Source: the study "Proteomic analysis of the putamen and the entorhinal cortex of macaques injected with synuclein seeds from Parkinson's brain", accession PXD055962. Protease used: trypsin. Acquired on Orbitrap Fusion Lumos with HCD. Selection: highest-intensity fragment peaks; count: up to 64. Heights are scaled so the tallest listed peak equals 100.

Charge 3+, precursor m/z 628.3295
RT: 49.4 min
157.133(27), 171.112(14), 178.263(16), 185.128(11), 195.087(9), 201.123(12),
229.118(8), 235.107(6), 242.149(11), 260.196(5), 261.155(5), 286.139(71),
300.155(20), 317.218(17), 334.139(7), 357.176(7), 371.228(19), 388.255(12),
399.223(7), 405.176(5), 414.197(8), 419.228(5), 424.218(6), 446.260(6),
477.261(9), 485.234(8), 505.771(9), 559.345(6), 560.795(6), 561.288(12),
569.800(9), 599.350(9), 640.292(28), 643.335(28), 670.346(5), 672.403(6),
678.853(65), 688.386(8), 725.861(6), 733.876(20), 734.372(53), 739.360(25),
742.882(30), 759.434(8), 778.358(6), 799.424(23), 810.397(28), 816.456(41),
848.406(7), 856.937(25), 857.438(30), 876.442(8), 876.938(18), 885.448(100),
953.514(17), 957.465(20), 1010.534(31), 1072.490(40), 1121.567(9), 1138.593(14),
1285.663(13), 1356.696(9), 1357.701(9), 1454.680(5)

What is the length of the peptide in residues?
Residue count: 19.

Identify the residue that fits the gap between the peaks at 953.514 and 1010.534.
The interval measures 57.020 and matches glycine (G), residue mass 57.021.

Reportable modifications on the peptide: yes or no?
No.

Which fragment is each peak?
y(2)+ +LK (260.20) | y(3)+ +G (317.22) | y(4)+ +A (388.26) | y(7)+ +GNL (672.40) | y(8)+ +S (759.43) | y(9)+ +G (816.46) | y(10)+ +H (953.51) | y(10)++ (477.26) | y(11)+ +G (1010.53) | y(11)++ (505.77) | y(12)+ +Q (1138.59) | y(12)++ (569.80) | y(13)+ +F (1285.66) | y(13)++ (643.34) | y(14)+ +A (1356.70) | y(14)++ (678.85) | y(15)++ +Q (742.88) | y(16)++ +L (799.42) | y(17)++ +D (856.94) | y(18)++ +G (885.45) | b(2)+ +IG (171.11) | b(3)+ +D (286.14) | b(4)+ +L (399.22) | y(4)-NH3+ (371.23) | y(12)-NH3+ (1121.57) | y(12)-H2O++ (560.80) | y(12)-NH3++ (561.29) | y(14)-NH3++ (670.35) | y(15)-H2O++ (733.88) | y(15)-NH3++ (734.37) | y(18)-H2O++ (876.44) | y(18)-NH3++ (876.94) | b(15)-H2O++ (739.36) | int LA-CO (157.13) | int LA (185.13) | int GH (195.09) | int DL-CO (201.12) | int DL (229.12) | int LQ (242.15) | int DLQ (357.18) | int GDLQ (414.20) | y(17)++ iso1 (857.44) | y(14)+ iso1 (1357.70)

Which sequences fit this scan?
IGDLQAFQGHGSGNLAGLK (prob. 0.99)

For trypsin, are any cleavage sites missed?
Count: 0.